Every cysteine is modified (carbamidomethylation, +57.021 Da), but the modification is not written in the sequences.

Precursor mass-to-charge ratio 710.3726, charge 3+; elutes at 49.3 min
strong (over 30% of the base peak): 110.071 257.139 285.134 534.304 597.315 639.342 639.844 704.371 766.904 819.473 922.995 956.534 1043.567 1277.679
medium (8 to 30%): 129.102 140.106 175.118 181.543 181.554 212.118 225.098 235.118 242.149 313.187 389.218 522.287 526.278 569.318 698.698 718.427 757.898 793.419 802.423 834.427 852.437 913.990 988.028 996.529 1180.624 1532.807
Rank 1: HFGK[+56.0262]APGTPHSHTK[+56.0262]PYVR
Probability correct: 0.90
Theoretical neutral mass: 2128.0966 Da
Matched intensity: 92%
Backbone bonds with an ion: 12 of 17
Protein match: Large ribosomal subunit protein eL18 (RPL18, Q07020)
Species: Homo sapiens
Precursor neutral mass: 2128.096 Da
Order taken from the database: G3-K4, P6-T8, P15-V17
Peaks accounted for:
b2: 285.13
y13 2+: 766.90
imm. H: 110.07
a2: 257.14
y16 2+: 923.00
y8: 1043.57
y6: 819.47
b5: 597.32
parent-H2O 3+: 704.37
y10: 1277.68
y10 2+ isotope: 639.84
y4: 534.30
y7: 956.53
y10 2+: 639.34
y1: 175.12
y17 2+: 996.53
int. FGK[+56.0262]: 389.22
b4: 526.28
y14 2+: 802.42
y13-H2O 2+: 757.90
y5: 718.43
b8: 852.44
y13: 1532.81
int. PH: 235.12
y16-H2O 2+: 913.99
int. GK[+56.0262]A: 313.19
y9: 1180.62
y8 2+: 522.29
b8-H2O: 834.43
y14-H2O 2+: 793.42
a5: 569.32
int. HS: 225.10
int. GK[+56.0262]: 242.15

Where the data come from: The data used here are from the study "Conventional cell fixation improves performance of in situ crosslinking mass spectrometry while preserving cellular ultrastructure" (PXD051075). The study's record names Escherichia coli and Homo sapiens. Conditions of this sample: strain: A549; material: cells; treatment: 4% formaldehyde fixation; dose: 1 mM labeling reagent; time: 30 min labeling; medium: Ham's F-12K with 10% FBS. The sample was digested using trypsin. Precursors were fragmented using HCD; instrument: Orbitrap Eclipse.